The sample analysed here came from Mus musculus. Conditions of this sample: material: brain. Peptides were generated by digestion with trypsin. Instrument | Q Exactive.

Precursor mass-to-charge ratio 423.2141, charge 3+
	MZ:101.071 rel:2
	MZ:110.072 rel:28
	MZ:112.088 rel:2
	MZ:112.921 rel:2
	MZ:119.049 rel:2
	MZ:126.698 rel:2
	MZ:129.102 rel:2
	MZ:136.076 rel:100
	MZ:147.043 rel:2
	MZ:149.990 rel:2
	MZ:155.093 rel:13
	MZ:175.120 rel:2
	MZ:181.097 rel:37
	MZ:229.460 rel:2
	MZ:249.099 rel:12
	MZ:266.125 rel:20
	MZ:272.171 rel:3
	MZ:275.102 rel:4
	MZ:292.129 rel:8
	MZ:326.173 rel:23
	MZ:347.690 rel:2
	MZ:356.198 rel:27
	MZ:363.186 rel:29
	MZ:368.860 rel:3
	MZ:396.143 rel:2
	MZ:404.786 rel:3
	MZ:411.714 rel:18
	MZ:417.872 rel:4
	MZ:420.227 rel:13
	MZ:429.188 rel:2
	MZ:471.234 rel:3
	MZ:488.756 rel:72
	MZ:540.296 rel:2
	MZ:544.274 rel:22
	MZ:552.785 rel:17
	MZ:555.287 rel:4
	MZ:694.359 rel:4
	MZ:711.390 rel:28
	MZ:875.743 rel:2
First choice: YQHQPGERPR
Certainty: almost certain, 99%
Close rivals: -
Formula: C54H82N20O16
Calculated mass: 1266.6218 Da
Share of listed intensity explained: 76%
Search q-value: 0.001
Source protein: MAGUK p55 subfamily member 3 (Mpp3, O88910)
Order not shown by the fragments: P5-R8
Identified fragments: 101.07 is imm Q; 110.07 is imm H; 112.09 is imm R-17; 136.08 is imm Y; 175.12 is y1; 266.13 is internal-QH; 272.17 is y2; 275.10 is b2-17; 292.13 is b2; 326.17 is y8(3+); 356.20 is y6(2+); 368.86 is y9(3+); 411.71 is y7-17(2+); 420.23 is y7(2+); 429.19 is b3; 488.76 is y8(2+); 544.27 is y9-17(2+); 552.79 is y9(2+); 694.36 is y6-17; 711.39 is y6